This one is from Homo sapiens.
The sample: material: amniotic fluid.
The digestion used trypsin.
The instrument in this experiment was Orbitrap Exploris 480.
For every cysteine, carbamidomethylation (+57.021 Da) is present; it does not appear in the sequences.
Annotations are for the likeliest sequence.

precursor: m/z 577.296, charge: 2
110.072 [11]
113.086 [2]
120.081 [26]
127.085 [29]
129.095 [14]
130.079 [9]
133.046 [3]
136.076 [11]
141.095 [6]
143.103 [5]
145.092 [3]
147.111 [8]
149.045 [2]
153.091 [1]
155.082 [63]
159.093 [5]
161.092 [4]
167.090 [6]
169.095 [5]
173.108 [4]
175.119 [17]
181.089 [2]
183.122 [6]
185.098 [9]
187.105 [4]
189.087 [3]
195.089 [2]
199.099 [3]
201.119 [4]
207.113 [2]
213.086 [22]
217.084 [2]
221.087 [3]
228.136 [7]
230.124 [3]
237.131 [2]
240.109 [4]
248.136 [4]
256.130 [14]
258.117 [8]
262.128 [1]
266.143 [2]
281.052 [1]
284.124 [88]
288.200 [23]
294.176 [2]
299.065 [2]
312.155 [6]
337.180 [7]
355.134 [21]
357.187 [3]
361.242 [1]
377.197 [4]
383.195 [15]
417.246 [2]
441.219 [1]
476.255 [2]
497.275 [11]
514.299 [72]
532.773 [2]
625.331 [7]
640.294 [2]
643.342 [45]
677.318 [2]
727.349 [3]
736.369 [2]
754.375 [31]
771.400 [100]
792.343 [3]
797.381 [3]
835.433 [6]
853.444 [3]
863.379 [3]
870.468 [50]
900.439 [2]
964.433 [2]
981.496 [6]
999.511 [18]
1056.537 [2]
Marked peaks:
175.119  y1 +R
288.200  y2 +L
417.246  y3 +E
514.299  y4 +P
643.342  y5 +E
771.400  y6 +Q
870.468  y7 +V
999.511  y8 +E
1056.537  y9 +G
155.082  b2 +[+26.0157]-AG
284.124  b3 +E
383.195  b4 +V
640.294  b6 +QE
497.275  y4-NH3
625.331  y5-H2O
754.375  y6-NH3
377.197  y6-H2O++
853.444  y7-NH3
981.496  y8-H2O
127.085  a2
256.130  a3
228.136  VQ internal
Likeliest peptide: [+26.0157]-AGEVQEPELR (confidence 90%)
Modified residues: an acetaldehyde adduct on the N-terminus; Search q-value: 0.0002; Protein: Zinc-alpha-2-glycoprotein (AZGP1, P25311); Protein's organism: Homo sapiens; Measured neutral mass: 1152.577 Da; Residues the ladder does not order: none